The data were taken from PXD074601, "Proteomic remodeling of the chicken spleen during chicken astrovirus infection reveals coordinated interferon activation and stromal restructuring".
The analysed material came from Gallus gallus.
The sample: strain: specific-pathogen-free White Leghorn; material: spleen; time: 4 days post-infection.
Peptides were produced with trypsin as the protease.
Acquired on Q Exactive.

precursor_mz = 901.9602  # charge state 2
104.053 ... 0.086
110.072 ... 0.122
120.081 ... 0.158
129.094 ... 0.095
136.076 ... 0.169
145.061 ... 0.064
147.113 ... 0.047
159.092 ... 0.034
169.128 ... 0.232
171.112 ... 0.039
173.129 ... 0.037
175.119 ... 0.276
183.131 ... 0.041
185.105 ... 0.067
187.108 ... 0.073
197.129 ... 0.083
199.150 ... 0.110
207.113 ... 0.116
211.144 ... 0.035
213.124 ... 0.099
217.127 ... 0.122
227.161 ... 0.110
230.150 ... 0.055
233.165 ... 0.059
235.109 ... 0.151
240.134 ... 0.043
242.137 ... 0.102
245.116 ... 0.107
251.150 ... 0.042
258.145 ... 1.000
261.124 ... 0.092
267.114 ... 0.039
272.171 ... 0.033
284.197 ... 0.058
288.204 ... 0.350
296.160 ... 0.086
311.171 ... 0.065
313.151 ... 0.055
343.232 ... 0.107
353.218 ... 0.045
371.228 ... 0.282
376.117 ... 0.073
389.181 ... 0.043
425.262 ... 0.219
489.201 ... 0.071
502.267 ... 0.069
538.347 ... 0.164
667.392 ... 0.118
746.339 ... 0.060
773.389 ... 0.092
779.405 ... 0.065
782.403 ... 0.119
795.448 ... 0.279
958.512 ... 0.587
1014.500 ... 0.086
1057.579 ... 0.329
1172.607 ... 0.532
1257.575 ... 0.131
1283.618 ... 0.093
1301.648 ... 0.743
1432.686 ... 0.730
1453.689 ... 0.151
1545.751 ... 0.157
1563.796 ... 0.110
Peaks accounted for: 104.053 = Imm-M; 110.072 = Imm-H; 136.076 = Imm-Y; 145.061 = b2+; 171.112 = GL internal; 175.119 = y1+; 230.150 = a3+; 240.134 = b3-H2O+; 251.150 = LH internal; 258.145 = b3+; 284.197 = GLL internal; 288.204 = y2+; 343.232 = a4+; 353.218 = b4-H2O+; 371.228 = b4+; 376.117 = MED internal; 425.262 = y3+; 489.201 = LMED internal; 502.267 = b5+; 538.347 = y4+; 667.392 = y5+; 746.339 = b7+; 773.389 = y12++; 795.448 = y6+; 958.512 = y7+; 1057.579 = y8+; 1172.607 = y9+; 1301.648 = y10+; 1432.686 = y11+
Hits:
  SGLLMEDVYQELHLR, 99%
Calculated mass: 1801.9033 Da; Precursor error: +1.4 ppm; Share of listed intensity explained: 68%; Bond coverage: 13 of 14; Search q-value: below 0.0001; Source protein: Fatty acid synthase (FASN, P12276); Order not fixed by the main ion series: S1-G2